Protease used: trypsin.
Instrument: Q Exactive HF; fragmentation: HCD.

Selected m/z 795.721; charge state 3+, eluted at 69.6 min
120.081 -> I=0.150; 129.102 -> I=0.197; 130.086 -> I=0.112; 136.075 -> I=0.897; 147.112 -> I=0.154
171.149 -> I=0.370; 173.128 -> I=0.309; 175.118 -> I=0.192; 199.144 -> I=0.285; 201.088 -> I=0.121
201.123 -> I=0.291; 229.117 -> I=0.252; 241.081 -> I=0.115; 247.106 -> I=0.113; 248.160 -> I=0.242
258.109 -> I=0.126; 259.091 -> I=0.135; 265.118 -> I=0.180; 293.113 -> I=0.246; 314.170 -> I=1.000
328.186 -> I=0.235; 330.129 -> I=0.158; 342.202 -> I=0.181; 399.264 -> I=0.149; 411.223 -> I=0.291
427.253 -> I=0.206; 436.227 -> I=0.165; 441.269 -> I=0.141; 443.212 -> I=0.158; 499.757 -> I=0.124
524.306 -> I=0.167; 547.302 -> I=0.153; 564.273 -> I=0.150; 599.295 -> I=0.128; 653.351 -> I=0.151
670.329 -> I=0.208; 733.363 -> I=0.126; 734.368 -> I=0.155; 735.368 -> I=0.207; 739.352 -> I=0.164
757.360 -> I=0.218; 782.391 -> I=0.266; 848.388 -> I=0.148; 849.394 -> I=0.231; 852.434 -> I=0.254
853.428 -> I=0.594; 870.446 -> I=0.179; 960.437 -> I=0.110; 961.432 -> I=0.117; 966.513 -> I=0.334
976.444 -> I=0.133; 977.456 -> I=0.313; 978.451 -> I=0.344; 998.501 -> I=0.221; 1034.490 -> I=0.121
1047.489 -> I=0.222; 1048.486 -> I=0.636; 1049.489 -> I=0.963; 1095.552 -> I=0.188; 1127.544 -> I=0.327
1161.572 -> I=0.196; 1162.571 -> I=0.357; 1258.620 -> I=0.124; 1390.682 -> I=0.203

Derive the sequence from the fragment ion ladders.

In neutral form, the 3+ precursor at m/z 795.721 has a mass of 2384.141 Da.

The y-ion series, read from the C-terminus, with a start of 19.018 (water plus a proton):
y1 147.112: +128.094 = K
y2 248.160: +101.048 = T
y3 411.223: +163.063 = Y
y4 524.306: +113.083 = L/I
y5 653.351: +129.045 = E
y6 782.391: +129.040 = E
y7 853.428: +71.037 = A
y8 966.513: +113.085 = L/I
y9 1095.552: +129.039 = E
y10 1258.620: +163.068 = Y
Subtracting the last y ion from MH+: 1126.53 = unidentified residues

The b-ion series, read from the N-terminus, with a start of 1.007 (one proton):
b ion 436.227: +435.220 = unidentified residues
b ion 599.295: +163.068 = Y
b ion 670.329: +71.034 = A
b ion 757.360: +87.031 = S
b ion 870.446: +113.086 = L/I
b ion 998.501: +128.055 = Q
b ion 1127.544: +129.043 = E

From these steps alone: [435.220 Da]YASLQEYELAEELYTK. L is written for L/I.

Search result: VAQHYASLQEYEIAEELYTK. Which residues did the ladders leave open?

435.220: VAQH, 435.223 by calculation
Whole peptide: calculated 2384.154 Da, measured 2384.141.

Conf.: near certain, 99%
Identified fragments:
129.10	y1-H2O
130.09	y1-NH3
136.08	imm(Y)
147.11	y1
248.16	y2
314.17	internal EIA
330.13	internal AEE
411.22	y3
436.23	b4
443.21	internal EIAE
499.76	b9^2
524.31	y4
564.27	b10^2
599.30	b5
653.35	y5
670.33	b6
739.35	b7-H2O
757.36	b7
782.39	y6
852.43	b8-H2O
853.43	y7
870.45	b8
966.51	y8
998.50	b9
1095.55	y9
1127.54	b10
1258.62	y10